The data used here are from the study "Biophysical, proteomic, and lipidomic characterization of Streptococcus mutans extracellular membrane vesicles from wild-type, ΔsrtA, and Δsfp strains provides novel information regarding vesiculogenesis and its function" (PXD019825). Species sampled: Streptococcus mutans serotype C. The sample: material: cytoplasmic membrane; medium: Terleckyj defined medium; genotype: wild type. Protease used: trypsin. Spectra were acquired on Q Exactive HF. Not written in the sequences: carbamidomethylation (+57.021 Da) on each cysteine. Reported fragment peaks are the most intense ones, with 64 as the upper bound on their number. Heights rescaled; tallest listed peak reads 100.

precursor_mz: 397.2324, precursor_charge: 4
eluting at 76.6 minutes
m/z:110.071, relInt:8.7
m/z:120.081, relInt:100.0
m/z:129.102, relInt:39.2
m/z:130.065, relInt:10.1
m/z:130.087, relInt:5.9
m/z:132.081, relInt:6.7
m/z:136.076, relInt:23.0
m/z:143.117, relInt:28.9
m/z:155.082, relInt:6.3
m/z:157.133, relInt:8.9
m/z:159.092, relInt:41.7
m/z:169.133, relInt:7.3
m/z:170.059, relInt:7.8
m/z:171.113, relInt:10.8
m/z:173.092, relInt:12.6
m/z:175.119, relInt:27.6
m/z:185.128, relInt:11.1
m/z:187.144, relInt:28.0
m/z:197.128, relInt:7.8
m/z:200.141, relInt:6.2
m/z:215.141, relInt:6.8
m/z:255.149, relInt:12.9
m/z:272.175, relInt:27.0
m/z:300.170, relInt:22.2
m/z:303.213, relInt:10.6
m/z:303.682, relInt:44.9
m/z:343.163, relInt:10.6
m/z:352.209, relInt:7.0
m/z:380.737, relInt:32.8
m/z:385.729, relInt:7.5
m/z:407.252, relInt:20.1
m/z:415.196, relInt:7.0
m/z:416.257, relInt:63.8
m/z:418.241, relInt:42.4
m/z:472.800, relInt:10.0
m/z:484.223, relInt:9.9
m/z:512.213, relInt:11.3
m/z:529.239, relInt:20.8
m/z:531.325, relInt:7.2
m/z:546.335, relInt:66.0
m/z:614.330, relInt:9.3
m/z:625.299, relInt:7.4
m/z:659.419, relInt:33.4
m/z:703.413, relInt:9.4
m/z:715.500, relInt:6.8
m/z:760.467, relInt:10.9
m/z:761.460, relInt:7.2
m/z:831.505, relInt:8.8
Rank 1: WLDNLIATIKDRK
How sure: high
Elemental formula: C72H120N20O20 | Monoisotopic mass: 1584.8988 Da | Precursor mass error: +1.1 ppm | Bonds covered: 10 of 12 | Observed mass: 1584.900 Da
Peak annotations: y2 (303.213), y3 (418.241), y4 (546.335), y5 (659.419), y6 (760.467), y6^2 (380.737), y7 (831.505), y7^2 (416.257), y8^2 (472.800), b2 (300.170), b3 (415.196), b4 (529.239), y1-18 (129.102), y1-17 (130.087), y7-18^2 (407.252), b4-17 (512.213), b5-17 (625.299), a2 (272.175), internal AT-18 (155.082), internal IA-28 (157.133), internal AT (173.092), internal IA (185.128), internal TI-28 (187.144), internal TI-18 (197.128), internal TI (215.141), internal LDN (343.163), W immonium (159.092)